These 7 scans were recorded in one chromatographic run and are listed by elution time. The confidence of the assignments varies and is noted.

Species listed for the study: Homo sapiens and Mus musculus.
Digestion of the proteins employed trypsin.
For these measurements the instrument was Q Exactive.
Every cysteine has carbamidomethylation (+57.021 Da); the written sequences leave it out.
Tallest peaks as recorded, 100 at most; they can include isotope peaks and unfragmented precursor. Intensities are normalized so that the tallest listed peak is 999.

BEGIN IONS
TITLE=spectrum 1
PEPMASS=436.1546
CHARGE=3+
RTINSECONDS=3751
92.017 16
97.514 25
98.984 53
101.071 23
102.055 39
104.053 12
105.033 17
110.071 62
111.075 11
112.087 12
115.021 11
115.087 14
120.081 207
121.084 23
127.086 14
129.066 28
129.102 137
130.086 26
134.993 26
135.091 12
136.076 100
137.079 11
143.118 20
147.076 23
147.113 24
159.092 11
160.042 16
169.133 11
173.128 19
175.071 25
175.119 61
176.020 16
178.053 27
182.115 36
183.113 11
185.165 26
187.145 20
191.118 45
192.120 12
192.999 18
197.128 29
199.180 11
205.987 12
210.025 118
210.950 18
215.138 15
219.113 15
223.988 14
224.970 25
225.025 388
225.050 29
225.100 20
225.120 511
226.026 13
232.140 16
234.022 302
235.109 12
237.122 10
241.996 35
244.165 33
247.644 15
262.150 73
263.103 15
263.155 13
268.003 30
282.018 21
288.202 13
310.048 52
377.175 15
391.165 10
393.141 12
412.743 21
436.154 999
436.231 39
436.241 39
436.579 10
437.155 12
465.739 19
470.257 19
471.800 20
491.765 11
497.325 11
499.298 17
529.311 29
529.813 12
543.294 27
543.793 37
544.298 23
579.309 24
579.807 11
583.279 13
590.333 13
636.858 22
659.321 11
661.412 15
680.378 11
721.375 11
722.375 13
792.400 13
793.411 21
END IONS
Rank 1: no peptide assigned

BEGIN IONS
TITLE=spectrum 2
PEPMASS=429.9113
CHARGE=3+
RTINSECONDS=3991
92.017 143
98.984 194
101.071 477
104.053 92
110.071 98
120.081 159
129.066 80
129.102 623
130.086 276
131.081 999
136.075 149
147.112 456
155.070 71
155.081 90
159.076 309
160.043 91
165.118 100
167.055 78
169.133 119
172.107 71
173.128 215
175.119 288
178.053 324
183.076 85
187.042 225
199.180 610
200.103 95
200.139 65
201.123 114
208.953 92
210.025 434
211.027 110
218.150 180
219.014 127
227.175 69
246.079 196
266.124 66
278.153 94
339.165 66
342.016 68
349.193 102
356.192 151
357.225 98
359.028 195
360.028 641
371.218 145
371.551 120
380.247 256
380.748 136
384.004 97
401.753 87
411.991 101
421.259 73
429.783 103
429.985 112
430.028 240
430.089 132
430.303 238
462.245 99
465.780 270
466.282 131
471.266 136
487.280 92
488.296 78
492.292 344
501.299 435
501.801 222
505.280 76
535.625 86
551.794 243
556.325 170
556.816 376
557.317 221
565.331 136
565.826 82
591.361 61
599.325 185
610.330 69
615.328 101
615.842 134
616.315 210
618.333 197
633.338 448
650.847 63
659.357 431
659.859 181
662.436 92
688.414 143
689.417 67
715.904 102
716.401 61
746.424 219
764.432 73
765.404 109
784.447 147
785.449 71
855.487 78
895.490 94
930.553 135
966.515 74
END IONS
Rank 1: SAQAGAIRLAMAK - 99%
Interpreted peaks: 147.112 is y1, 218.150 is y2, 349.193 is y3, 401.753 is y7^2, 930.553 is y9, 465.780 is y9^2, 501.299 is y10^2, 565.331 is y11^2, 159.076 is b2, 129.102 is y1-H2O, 130.086 is y1-NH3, 200.139 is y2-H2O, 201.123 is y2-NH3, 556.816 is y11-NH3^2, 131.081 is a2, 200.103 is int. AGA, 101.071 is imm. Q, 104.053 is imm. M, 466.282 is y9^2 iso1, 501.801 is y10^2 iso1, 557.317 is y11-NH3^2 iso1

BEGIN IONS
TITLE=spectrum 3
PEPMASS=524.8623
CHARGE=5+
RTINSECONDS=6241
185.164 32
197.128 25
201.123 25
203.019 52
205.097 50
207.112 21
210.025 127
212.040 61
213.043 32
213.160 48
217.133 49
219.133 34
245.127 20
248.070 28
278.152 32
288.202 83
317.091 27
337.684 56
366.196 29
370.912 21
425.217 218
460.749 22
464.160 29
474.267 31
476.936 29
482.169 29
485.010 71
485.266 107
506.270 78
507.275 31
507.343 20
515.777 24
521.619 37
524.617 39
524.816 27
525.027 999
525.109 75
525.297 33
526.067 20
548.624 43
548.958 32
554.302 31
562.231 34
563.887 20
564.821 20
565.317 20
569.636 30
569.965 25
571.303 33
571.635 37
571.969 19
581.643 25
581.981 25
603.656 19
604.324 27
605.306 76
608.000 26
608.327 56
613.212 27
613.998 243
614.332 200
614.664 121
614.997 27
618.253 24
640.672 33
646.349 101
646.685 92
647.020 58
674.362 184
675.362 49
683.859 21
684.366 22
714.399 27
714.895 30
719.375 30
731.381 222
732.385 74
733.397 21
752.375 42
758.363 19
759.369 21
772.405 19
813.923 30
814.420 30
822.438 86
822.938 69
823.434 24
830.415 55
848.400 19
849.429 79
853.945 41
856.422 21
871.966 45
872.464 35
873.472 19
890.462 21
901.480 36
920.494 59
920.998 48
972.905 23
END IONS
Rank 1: CSSFMAPPVTDLGELRRRPGDMK - 90%
Interpreted peaks: 278.152 is y2, 564.821 is y9^2, 714.399 is y12^2, 822.438 is y14^2, 548.624 is y14^3, 871.966 is y15^2, 581.643 is y15^3, 920.494 is y16^2, 613.998 is y16^3, 646.349 is y17^3, 248.070 is b2, 482.169 is b4, 613.212 is b5, 813.923 is y14-NH3^2, 317.091 is b3-H2O, 464.160 is b4-H2O, 548.958 is y14^3 iso1, 565.317 is y9^2 iso1, 581.981 is y15^3 iso1, 614.332 is y16^3 iso1, 614.664 is y16^3 iso2, 614.997 is y16^3 iso3, 646.685 is y17^3 iso1, 647.020 is y17^3 iso2, 714.895 is y12^2 iso1, 814.420 is y14-NH3^2 iso1, 822.938 is y14^2 iso1, 823.434 is y14^2 iso2, 872.464 is y15^2 iso1, 920.998 is y16^2 iso1

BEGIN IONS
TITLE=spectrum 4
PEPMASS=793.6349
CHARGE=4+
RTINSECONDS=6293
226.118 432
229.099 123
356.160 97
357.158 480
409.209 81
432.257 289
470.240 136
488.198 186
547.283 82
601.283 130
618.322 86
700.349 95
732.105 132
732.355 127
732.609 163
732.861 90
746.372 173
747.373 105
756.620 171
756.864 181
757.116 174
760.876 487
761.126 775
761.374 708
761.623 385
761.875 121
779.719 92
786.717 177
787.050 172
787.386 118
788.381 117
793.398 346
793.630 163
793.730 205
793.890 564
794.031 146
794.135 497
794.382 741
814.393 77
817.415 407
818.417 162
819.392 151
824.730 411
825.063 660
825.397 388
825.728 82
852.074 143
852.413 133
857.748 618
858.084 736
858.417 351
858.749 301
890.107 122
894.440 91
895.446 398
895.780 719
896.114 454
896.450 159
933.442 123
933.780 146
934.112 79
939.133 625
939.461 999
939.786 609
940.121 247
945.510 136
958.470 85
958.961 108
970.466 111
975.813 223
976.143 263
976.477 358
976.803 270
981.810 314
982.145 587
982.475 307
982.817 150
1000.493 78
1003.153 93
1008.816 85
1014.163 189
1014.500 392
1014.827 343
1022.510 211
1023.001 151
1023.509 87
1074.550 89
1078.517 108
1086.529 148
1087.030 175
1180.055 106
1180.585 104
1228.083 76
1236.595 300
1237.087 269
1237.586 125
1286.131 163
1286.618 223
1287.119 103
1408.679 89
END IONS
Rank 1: MPQMIVNWQQQQRENWEKAQADKER - 99%
Interpreted peaks: 432.257 is y3, 547.283 is y4, 618.322 is y5, 746.372 is y6, 817.415 is y7, 409.209 is y7^2, 945.510 is y8, 1074.550 is y9, 894.440 is y14^2, 958.470 is y15^2, 1022.510 is y16^2, 1086.529 is y17^2, 786.717 is y18^3, 1236.595 is y19^2, 824.730 is y19^3, 1286.131 is y20^2, 857.748 is y20^3, 895.446 is y21^3, 939.133 is y22^3, 981.810 is y23^3, 1014.163 is y24^3, 760.876 is y24^4, 229.099 is b2, 357.158 is b3, 488.198 is b4, 601.283 is b5, 700.349 is b6, 814.393 is b7, 852.074 is b20^3, 1228.083 is y19-NH3^2, 793.630 is parent^4, 226.118 is int. PQ, 470.240 is int. PQMI, 747.373 is y6 iso1, 761.126 is y24^4 iso1, 761.374 is y24^4 iso2, 761.623 is y24^4 iso3, 787.050 is y18^3 iso1, 787.386 is y18^3 iso2, 818.417 is y7 iso1, 825.063 is y19^3 iso1, 825.397 is y19^3 iso2, 825.728 is y19^3 iso3, 852.413 is b20^3 iso1, 858.084 is y20^3 iso1, 858.417 is y20^3 iso2, 858.749 is y20^3 iso3, 895.780 is y21^3 iso1, 896.114 is y21^3 iso2, 896.450 is y21^3 iso3, 939.461 is y22^3 iso1, 982.145 is y23^3 iso1, 982.475 is y23^3 iso2, 982.817 is y23^3 iso3, 1014.500 is y24^3 iso1, 1014.827 is y24^3 iso2, 1087.030 is y17^2 iso1, 1237.087 is y19^2 iso1, 1237.586 is y19^2 iso2

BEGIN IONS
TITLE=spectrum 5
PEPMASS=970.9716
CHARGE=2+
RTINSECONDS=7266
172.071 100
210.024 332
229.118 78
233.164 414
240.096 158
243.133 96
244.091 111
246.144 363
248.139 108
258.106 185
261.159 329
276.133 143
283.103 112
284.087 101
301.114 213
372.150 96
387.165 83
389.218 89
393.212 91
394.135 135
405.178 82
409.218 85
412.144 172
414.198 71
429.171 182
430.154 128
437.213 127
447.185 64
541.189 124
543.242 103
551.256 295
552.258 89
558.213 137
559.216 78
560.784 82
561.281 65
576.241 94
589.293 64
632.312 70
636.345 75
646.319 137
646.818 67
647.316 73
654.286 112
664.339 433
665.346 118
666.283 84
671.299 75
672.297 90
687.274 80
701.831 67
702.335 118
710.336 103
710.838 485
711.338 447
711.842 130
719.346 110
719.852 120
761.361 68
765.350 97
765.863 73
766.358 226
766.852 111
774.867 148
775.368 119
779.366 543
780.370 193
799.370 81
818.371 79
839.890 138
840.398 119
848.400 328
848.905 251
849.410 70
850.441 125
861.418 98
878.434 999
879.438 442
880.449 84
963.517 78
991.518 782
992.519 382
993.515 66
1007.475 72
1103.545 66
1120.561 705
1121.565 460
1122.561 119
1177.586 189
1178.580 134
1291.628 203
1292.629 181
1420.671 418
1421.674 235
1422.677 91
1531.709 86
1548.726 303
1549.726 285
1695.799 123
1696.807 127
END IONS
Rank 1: none found

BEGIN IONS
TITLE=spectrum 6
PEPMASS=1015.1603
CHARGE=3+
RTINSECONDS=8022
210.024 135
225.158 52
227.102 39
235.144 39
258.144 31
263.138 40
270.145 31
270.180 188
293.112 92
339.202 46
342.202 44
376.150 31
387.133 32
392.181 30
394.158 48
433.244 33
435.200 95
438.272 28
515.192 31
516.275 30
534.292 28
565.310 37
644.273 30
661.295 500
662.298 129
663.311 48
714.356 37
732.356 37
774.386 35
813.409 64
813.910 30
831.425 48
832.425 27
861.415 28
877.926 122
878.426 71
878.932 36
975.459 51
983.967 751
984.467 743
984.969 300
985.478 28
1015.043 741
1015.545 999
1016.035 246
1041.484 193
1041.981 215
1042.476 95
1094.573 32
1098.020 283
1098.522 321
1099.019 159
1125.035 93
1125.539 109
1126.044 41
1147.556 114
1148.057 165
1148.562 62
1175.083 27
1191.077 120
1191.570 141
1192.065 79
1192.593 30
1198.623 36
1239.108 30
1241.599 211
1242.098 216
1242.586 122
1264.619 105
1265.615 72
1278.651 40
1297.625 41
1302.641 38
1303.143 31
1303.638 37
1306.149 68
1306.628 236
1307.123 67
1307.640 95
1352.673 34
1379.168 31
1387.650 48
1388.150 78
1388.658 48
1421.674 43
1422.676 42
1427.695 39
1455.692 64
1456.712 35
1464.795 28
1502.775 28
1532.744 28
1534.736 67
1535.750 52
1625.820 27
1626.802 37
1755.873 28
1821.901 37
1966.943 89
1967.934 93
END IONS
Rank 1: K[Acetyl]HEKDWNPDEPRDFIDAFLIEMQK - 40%; [Acetyl]-KHEKDWNPDEPRDFIDAFLIEMQK - 5%
Interpreted peaks, taking the likeliest candidate: 1094.573 is y9, 1625.820 is y13, 813.409 is y13^2, 1966.943 is y16, 983.967 is y16^2, 565.310 is b4, 661.295 is b10^2, 975.459 is b15^2, 258.144 is y2-NH3, 663.311 is b5-NH3, 813.910 is y13^2 iso1, 984.467 is y16^2 iso1, 984.969 is y16^2 iso2, 985.478 is y16^2 iso3, 1967.934 is y16 iso1

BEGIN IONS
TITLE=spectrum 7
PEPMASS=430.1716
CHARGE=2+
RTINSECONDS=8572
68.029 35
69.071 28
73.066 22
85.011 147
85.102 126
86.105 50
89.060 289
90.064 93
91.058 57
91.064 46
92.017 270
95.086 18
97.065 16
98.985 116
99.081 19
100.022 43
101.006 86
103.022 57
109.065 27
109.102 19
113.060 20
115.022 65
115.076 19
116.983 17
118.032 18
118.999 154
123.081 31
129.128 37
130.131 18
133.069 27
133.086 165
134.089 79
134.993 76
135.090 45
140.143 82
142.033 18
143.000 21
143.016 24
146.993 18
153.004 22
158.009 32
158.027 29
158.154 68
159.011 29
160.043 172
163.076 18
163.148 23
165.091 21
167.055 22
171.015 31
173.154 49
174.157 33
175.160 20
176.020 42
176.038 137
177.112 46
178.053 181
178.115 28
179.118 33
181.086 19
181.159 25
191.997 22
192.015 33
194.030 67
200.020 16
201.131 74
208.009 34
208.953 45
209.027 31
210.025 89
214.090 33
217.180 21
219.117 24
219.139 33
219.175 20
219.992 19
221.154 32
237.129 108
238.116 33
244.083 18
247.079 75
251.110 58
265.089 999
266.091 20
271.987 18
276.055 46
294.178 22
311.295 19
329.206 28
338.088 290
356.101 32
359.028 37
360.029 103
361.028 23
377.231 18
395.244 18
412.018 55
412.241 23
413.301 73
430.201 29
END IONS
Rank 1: no peptide assigned